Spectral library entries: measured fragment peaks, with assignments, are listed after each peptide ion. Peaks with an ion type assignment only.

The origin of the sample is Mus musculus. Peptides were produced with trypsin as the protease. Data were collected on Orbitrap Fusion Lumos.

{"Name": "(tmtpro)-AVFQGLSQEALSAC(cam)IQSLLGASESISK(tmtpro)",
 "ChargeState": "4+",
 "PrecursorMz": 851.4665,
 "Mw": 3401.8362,
 "mz_array": [120.080, 198.087, 216.097, 258.108, 305.214, 329.145, 345.140, 376.251, 402.178, 416.177, 451.319, 475.319, 538.351, 622.387, 651.435, 738.467, 750.445, 807.467, 867.509, 892.555, 920.550, 954.540, 989.570, 1007.582, 1082.598, 1117.630, 1135.639, 1195.682, 1246.672, 1264.683, 1335.720, 1448.801],
 "intensity_array": [11.0, 5.5, 13.1, 8.6, 11.3, 6.6, 9.2, 14.0, 7.8, 5.4, 44.4, 34.9, 83.9, 26.9, 15.6, 24.8, 39.3, 100.0, 8.6, 8.8, 70.3, 16.3, 12.1, 33.6, 19.6, 8.1, 8.0, 10.2, 8.1, 53.1, 14.2, 5.4],
 "ion": ["immonium F", "internal SQ-H2O", "internal SQ", "internal QE", "cleaved tag", "internal QEA", "internal SQE", "b_1", "internal C(cam)IQ", "internal SQEA", "y_1", "b_2", "y_2", "b_3", "y_3", "y_4", "b_4", "b_5", "y_5", "a_6", "b_6", "y_6", "b_7-H2O", "b_7", "y_8", "b_8-H2O", "b_8", "y_9", "b_9-H2O", "b_9", "b_10", "b_11"]}
Conf.: very strong, 99%

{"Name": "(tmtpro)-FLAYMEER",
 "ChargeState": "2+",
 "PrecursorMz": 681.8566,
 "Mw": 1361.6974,
 "mz_array": [120.080, 136.075, 158.092, 175.118, 304.161, 305.214, 452.282, 565.366, 636.403, 798.344, 799.466, 911.430],
 "intensity_array": [100.0, 89.9, 17.3, 95.2, 64.7, 80.1, 22.8, 24.8, 44.1, 12.9, 33.3, 11.9],
 "ion": ["immonium F", "immonium Y", "y_1-NH3", "y_1", "y_2", "cleaved tag", "b_1", "b_2", "b_3", "y_6", "b_4", "y_7"]}
Conf.: very strong, 99%

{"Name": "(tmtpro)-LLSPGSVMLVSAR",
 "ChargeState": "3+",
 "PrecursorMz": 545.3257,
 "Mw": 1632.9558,
 "mz_array": [155.081, 158.092, 175.119, 217.137, 224.103, 229.129, 242.113, 245.131, 246.156, 305.214, 316.161, 333.188, 390.303, 418.298, 432.256, 531.382, 590.419, 600.403, 618.414, 676.380, 772.487, 775.448, 831.525, 841.509, 859.519, 862.480, 901.489, 919.501, 940.577, 958.587, 1016.554],
 "intensity_array": [10.6, 6.7, 17.9, 9.0, 23.0, 4.9, 15.2, 7.5, 5.9, 10.7, 11.7, 20.6, 13.5, 56.7, 45.0, 56.2, 8.9, 28.6, 100.0, 92.4, 14.2, 18.6, 5.9, 43.5, 27.4, 17.8, 5.1, 34.2, 8.3, 9.6, 15.3],
 "ion": ["internal PG", "y_1-NH3", "y_1", "internal ML-CO", "internal SPG-H2O", "y_2-NH3", "internal SPG", "internal ML", "y_2", "cleaved tag", "y_3-NH3", "y_3", "a_1", "b_1", "y_4", "b_2", "a_3", "b_3-H2O", "b_3", "y_6", "b_5", "y_7", "a_6", "b_6-H2O", "b_6", "y_8", "y_9-H2O", "y_9", "b_7-H2O", "b_7", "y_10"]}
Conf.: very strong, 99%